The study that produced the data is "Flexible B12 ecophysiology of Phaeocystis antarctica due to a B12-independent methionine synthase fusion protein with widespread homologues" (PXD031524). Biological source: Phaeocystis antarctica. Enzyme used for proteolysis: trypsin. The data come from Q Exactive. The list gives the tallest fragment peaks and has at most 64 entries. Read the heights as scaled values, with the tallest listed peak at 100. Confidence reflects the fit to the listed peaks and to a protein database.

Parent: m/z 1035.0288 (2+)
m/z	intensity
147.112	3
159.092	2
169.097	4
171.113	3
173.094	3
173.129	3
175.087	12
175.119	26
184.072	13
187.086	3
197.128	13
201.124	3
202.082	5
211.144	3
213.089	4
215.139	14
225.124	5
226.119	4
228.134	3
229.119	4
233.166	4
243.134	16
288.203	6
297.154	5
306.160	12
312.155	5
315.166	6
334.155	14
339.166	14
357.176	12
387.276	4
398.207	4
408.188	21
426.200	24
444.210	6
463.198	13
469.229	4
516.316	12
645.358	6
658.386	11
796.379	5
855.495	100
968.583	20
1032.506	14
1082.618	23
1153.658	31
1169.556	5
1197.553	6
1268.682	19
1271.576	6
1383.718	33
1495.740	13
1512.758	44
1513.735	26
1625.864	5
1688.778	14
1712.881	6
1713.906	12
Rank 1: EINSLEDDANLPIEEVIR
Match confidence: 0.99
Cleavages seen: 15 of 17; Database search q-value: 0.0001; From protein: Uncharacterized protein (PANT1444_LOCUS18778, A0A7S0NDU5); Protein positions: 65-82; Species: Phaeocystis antarctica; Precursor neutral mass: 2068.043 Da
Assignments:
y(1) +R: 175.119
y(2) +I: 288.203
y(3) +V: 387.276
y(4) +E: 516.316
y(5) +E: 645.358
y(7) +PI: 855.495
y(8) +L: 968.583
y(9) +N: 1082.618
y(10) +A: 1153.658
y(11) +D: 1268.682
y(12) +D: 1383.718
y(13) +E: 1512.758
y(15) +SL: 1712.881
b(2) +EI: 243.134
b(3) +N: 357.176
b(4) +S: 444.210
y(13)-NH3: 1495.740
b(2)-H2O: 225.124
b(3)-H2O: 339.166
b(4)-H2O: 426.200
a(2): 215.139
int SL-CO: 173.129
int NS-H2O: 184.072
int SL: 201.124
int NS: 202.082
int LP: 211.144
int IN: 228.134
int EV: 229.119
int INS-H2O: 297.154
int INS: 315.166
int PIEE: 469.229